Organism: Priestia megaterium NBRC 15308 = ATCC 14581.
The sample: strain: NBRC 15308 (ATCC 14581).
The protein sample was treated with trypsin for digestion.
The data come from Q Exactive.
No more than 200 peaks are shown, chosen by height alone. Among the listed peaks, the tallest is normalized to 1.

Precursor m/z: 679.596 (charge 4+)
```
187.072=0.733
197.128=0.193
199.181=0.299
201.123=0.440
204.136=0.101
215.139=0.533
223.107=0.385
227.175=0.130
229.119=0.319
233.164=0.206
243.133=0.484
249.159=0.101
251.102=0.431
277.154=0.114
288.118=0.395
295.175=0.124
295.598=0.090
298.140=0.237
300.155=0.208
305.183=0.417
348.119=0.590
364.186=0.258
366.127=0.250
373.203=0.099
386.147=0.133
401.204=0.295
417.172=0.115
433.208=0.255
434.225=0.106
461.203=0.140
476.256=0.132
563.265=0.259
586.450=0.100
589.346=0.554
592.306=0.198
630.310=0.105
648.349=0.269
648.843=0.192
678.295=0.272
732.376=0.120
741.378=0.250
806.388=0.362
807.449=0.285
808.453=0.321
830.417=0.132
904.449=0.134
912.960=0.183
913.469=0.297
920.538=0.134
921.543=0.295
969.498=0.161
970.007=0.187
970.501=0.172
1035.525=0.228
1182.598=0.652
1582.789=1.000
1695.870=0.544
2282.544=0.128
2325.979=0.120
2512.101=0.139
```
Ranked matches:
1) GELDSYLIEITADIFTKKDEETGK (almost certain)
Formula: C120H191N27O44
Monoisotopic mass: 2714.3538 Da
Matched intensity: 51%
Backbone bonds with an ion: 15 of 23
Species: Priestia megaterium
Precursor neutral mass: 2714.355 Da
Residues whose order the peaks leave open: G1-E2, D4-L7, A12-D13, T16-K17, K18-D19, G23-K24
Assigned peaks: 204.136 y2; 305.183 y3; 434.225 y4; 563.265 y5; 806.388 y7; 1035.525 y9; 1182.598 y10; 648.349 y11^2; 741.378 y13^2; 1582.789 y14; 1695.870 y15; 912.960 y16^2; 969.498 y17^2; 187.072 b2; 300.155 b3; 732.376 y13-H2O^2; 904.449 y16-NH3^2; 288.118 int TAD; 348.119 int DSY-H2O; 364.186 int SYL; 366.127 int DSY; 401.204 int ITAD; 913.469 y16^2 M+1; 970.007 y17^2 M+1; 970.501 y17^2 M+2